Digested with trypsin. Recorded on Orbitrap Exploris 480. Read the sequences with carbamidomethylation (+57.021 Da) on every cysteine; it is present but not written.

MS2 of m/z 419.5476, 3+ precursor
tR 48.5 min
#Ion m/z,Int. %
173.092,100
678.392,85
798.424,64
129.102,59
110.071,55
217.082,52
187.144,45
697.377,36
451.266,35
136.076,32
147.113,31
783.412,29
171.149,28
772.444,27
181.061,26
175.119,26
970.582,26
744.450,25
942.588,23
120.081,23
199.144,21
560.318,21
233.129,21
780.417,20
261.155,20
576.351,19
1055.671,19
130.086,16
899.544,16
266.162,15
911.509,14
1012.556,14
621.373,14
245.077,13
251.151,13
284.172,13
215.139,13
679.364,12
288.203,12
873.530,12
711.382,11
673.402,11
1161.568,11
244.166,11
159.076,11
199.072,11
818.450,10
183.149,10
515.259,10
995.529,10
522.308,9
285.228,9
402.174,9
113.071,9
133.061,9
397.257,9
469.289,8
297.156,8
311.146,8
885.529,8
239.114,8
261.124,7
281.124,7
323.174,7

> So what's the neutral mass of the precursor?
Result 1255.621 Da; calc: (m/z − 1.00728) × 3.

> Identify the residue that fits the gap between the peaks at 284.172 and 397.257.
A residue mass of 113.084, that of leucine or isoleucine (L/I), matches the observed gap of 113.085.

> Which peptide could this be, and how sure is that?
DETLTHYLHK (confident, 99%)

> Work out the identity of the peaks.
{"110.071": "Imm-H", "129.102": "y1-H2O", "130.086": "y1-NH3", "136.076": "Imm-Y", "147.113": "y1", "217.082": "a2", "245.077": "b2", "266.162": "y2-H2O", "284.172": "y2", "397.257": "y3", "402.174": "int THY", "515.259": "int LTHY", "560.318": "y4", "697.377": "y5", "780.417": "y6-H2O", "798.424": "y6", "911.509": "y7", "995.529": "y8-NH3", "1012.556": "y8"}

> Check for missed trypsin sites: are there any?
Zero missed sites.